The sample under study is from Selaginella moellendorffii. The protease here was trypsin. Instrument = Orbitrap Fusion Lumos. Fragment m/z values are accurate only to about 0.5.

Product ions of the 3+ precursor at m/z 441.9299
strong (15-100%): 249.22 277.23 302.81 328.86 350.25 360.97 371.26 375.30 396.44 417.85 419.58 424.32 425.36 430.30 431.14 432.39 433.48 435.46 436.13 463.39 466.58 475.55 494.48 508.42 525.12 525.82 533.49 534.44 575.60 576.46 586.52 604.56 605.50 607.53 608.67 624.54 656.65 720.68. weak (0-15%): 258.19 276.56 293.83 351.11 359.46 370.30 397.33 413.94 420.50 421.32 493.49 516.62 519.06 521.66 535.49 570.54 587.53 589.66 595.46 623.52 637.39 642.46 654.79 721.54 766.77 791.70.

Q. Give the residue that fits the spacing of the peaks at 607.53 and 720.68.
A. Observed difference: 113.15. Matching residue: leucine or isoleucine (L/I). Residue mass: 113.08.

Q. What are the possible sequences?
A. HLSLGVLASAVTR
Confidence in the match: confident, 99%
Other possibilities: nothing close

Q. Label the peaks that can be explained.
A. 302.81 [y6(2+)] | 359.46 [y7(2+)] | 360.97 [b7(2+)] | 375.30 [y3] | 396.44 [b8(2+)] | 436.13 [parent-H2O(3+)] | 475.55 [b10(2+)] | 508.42 [b5] | 525.12 [b11(2+)] | 533.49 [y5] | 534.44 [y5 M+1] | 575.60 [b12(2+)] | 604.56 [y6] | 605.50 [y6 M+1] | 607.53 [b6] | 608.67 [b6 M+1] | 720.68 [b7] | 721.54 [b7 M+1] | 791.70 [b8]

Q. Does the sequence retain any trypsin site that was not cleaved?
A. None were missed.

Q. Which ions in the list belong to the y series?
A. y3, y5, y6 and y7.

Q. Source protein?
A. EF-hand domain-containing protein (SELMODRAFT_271550, D8SG62), residues 263 to 275; the same sequence is also encoded elsewhere (other genes: 1).